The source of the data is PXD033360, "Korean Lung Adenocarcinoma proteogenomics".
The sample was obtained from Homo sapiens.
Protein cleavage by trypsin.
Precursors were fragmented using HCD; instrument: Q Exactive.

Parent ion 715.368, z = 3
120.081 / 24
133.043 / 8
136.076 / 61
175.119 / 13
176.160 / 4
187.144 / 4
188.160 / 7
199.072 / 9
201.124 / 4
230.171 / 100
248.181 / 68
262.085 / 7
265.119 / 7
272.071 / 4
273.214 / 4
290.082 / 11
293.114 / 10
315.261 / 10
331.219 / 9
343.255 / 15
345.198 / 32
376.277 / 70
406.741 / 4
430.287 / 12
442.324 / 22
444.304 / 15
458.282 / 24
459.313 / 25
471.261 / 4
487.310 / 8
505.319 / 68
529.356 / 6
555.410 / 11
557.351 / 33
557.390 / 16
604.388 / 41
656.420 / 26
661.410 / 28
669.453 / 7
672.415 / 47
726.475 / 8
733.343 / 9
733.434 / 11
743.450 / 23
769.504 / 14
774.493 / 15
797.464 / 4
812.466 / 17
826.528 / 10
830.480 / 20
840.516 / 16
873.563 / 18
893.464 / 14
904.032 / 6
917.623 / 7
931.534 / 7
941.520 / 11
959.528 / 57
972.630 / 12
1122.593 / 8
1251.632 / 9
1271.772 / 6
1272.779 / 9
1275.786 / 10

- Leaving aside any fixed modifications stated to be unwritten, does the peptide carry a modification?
  Yes. The peptide carries the following: a TMT 6/10/11-plex tag on the N-terminus, carbamidomethylation on C10 and a TMT 6/10/11-plex tag on K14.

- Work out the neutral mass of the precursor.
  By the relation M = (m/z − 1.00728) × 3, M is 2143.082 Da.

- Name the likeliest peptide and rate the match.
  (tmt)-TLLDASEYEC(cam)EVEK(tmt) - secure, 99%

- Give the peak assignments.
  133.04 [C(cam) immonium]; 136.08 [Y immonium]; 230.17 [intact tag]; 262.09 [internal EC(cam)-CO]; 265.12 [internal EY-CO]; 272.07 [internal EC(cam)-H2O]; 290.08 [internal EC(cam)]; 293.11 [internal EY]; 331.22 [b1]; 376.28 [y1]; 444.30 [b2]; 487.31 [y2-H2O]; 505.32 [y2]; 557.39 [b3]; 604.39 [y3]; 672.42 [b4]; 733.43 [y4]; 743.45 [b5]; 812.47 [b6-H2O]; 830.48 [b6]; 893.46 [y5]; 931.53 [a7]; 941.52 [b7-H2O]; 959.53 [b7]; 1122.59 [b8]; 1251.63 [b9]

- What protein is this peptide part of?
  Band 4.1-like protein 1 (EPB41L1, Q9H4G0), residues 102 to 115.

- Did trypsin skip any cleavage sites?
  Zero.

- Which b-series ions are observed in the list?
  b1, b2, b3, b4, b5, b6, b7, b8 and b9.

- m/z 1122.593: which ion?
  At m/z 1122.593 the ion is b8, which denotes the first 8 residues (TLLDASEY), charge 1+.